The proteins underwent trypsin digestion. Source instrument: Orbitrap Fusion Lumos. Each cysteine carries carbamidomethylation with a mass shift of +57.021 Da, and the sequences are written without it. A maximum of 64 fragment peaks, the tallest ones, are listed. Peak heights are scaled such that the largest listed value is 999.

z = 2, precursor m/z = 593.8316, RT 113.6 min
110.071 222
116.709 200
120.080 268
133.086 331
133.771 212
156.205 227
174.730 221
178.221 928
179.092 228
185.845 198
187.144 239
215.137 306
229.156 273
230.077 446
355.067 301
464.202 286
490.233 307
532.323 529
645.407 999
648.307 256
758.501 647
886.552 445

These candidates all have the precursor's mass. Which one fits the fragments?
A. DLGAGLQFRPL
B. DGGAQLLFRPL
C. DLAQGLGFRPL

B, i.e. DGGAQLLFRPL.

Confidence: 0.99
Marked peaks: 229.16 y2, 532.32 y4, 645.41 y5, 758.50 y6, 886.55 y7, 230.08 b3, 120.08 immonium F